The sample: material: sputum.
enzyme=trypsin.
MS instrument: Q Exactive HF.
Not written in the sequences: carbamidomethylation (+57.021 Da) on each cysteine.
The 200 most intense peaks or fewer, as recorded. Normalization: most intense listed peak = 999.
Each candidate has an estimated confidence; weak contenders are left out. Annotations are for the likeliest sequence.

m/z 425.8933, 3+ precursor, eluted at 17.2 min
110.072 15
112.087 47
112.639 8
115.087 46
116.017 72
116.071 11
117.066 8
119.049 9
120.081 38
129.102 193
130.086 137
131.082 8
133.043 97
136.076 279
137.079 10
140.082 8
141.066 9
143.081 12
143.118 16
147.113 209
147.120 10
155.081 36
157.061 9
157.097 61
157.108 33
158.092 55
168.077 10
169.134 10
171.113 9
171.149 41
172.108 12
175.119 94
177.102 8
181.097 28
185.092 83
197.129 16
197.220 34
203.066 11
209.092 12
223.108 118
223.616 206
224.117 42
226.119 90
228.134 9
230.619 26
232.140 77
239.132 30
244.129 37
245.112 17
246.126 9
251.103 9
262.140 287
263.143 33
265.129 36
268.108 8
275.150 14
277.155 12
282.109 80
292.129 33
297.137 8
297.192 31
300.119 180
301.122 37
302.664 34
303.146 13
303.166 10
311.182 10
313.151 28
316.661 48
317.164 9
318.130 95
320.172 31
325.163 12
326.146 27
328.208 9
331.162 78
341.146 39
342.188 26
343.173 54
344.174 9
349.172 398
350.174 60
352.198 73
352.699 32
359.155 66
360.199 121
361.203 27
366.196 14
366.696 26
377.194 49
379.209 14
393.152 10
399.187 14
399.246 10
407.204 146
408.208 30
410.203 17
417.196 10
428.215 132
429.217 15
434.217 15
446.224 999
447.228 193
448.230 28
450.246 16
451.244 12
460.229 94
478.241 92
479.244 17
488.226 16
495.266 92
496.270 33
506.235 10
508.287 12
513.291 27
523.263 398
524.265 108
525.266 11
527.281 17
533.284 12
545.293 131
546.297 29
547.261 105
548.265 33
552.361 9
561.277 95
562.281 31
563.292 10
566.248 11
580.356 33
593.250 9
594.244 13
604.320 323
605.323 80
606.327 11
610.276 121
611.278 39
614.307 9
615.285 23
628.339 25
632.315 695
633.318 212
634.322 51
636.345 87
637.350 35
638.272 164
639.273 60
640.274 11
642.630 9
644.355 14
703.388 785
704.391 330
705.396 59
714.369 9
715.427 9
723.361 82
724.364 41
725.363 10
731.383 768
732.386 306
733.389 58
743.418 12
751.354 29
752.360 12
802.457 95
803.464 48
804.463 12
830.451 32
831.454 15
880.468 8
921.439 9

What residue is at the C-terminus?
Lysine, symbol K.

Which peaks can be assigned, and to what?
112.087 is R-NH3 immonium, 129.102 is y_1-H2O, 130.086 is y_1-NH3, 136.076 is Y immonium, 137.079 is Y immonium+i, 143.118 is internal-AV-CO, 147.113 is y_1, 155.081 is internal-PG, 157.097 is internal-PS-CO, 169.134 is internal-VP-CO, 171.113 is internal-AV, 185.092 is internal-PS, 197.129 is internal-VP, 203.066 is internal-SD, 223.108 is a_2, 223.616 is y_4^2, 224.117 is y_4^2+i, 226.119 is internal-PGA, 228.134 is internal-GAV, 244.129 is y_2-H2O, 245.112 is y_2-NH3, 251.103 is b_2, 262.140 is y_2, 263.143 is y_2+i, 282.109 is internal-PSD-H2O, 300.119 is internal-PSD, 301.122 is internal-PSD+i, 311.182 is internal-RPG, 316.661 is b_6^2, 317.164 is b_6^2+i, 331.162 is y_3-H2O, 349.172 is y_3, 350.174 is y_3+i, 366.196 is b_7^2, 379.209 is a_3, 399.187 is internal-VPSD, 407.204 is b_3, 408.208 is b_3+i, 428.215 is y_4-H2O, 429.217 is y_4-H2O+i, 446.224 is y_4, 447.228 is y_4+i, 448.230 is y_4+2i, 513.291 is y_10^2, 527.281 is y_5-H2O, 533.284 is a_5, 545.293 is y_5, 546.297 is y_5+i, 561.277 is b_5, 562.281 is b_5+i, 604.320 is a_6, 605.323 is a_6+i, 606.327 is a_6+2i, 614.307 is b_6-H2O, 615.285 is b_6-NH3, 632.315 is b_6, 633.318 is b_6+i, 634.322 is b_6+2i, 644.355 is y_6, 703.388 is a_7, 704.391 is a_7+i, 705.396 is a_7+2i, 731.383 is b_7, 732.386 is b_7+i, 733.389 is b_7+2i, 802.457 is a_8, 803.464 is a_8+i, 804.463 is a_8+2i, 830.451 is b_8, 831.454 is b_8+i

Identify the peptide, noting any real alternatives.
SYRPGAVVPSDK (99%)
Probably mixed in: RYGTCIYQGR, charge 3, m/z 425.21; its peaks: 175.119 is y_1, 232.140 is y_2, 320.172 is b_2, 360.199 is y_3, 377.194 is b_3, 478.241 is b_4, 523.263 is y_4, 636.345 is y_5, 638.272 is b_5, 751.354 is b_6